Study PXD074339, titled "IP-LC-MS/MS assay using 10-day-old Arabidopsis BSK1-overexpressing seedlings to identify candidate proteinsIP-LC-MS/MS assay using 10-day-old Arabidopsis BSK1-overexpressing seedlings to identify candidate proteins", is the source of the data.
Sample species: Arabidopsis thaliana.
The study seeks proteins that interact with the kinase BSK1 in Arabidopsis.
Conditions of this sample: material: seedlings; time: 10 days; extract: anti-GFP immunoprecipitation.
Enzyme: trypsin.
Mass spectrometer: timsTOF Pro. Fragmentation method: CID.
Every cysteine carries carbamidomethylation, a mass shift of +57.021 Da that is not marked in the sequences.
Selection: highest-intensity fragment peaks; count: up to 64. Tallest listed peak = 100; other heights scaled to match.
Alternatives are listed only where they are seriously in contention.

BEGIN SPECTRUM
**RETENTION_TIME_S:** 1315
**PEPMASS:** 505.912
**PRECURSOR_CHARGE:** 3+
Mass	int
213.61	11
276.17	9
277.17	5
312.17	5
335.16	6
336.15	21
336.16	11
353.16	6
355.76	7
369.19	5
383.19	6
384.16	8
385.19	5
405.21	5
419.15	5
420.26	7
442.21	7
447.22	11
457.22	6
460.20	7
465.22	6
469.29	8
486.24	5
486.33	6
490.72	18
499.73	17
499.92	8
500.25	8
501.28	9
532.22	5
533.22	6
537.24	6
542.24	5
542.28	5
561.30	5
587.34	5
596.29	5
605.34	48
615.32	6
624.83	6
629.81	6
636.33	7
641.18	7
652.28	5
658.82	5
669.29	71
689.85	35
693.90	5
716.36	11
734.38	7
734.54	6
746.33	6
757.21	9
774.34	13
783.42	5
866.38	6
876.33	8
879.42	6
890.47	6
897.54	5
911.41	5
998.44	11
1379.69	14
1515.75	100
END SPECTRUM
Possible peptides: {"HMREDIESIETR": 0.99}
Modified residues: none | Chemical formula: C61H102N20O23S | Bond coverage: 7 of 11 | Precursor neutral mass: 1514.714 Da
Fragment annotation:
1515.75	precursor
669.29	b5
605.34	y5
689.85	y11++
490.72	b8-H2O++
499.73	b8++
998.44	b8
716.36	y6-H2O
276.17	y2
501.28	y4-NH3
500.25	precursor-NH3+++
499.92	precursor-H2O+++
734.38	y6
615.32	y10-H2O++
911.41	b7
405.21	y3